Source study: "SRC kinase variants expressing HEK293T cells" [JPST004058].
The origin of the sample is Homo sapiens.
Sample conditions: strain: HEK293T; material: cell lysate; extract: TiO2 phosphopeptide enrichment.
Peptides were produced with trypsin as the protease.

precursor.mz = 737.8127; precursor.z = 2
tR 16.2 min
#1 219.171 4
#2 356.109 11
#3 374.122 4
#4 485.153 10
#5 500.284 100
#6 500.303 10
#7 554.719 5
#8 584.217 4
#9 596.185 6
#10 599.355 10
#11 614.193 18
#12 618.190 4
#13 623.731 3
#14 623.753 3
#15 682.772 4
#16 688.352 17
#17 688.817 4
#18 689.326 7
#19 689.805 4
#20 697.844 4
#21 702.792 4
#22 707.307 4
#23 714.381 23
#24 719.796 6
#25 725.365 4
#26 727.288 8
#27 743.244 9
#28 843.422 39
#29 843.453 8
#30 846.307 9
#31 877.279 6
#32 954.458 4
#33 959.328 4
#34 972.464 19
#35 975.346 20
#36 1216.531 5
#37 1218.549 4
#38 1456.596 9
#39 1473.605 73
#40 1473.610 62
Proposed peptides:
* EEDEEEDVPGQAK 99%
Mods: none; Chemical formula: C59H91N15O29; Calculated mass: 1473.6107 Da; Cleavages seen: 7 of 12; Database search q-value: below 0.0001; Protein: Calreticulin (CALR, P27797); Residues: 402-414; Organism: Homo sapiens; Observed mass: 1473.611 Da
Peak assignments: y5 (500.284), y6 (599.355), y7 (714.381), y8 (843.422), y9 (972.464), y11 (1216.531), b3 (374.122), b8 (975.346), y9-H2O (954.458), b3-H2O (356.109), b4-H2O (485.153), b5-H2O (614.193), b6-H2O (743.244)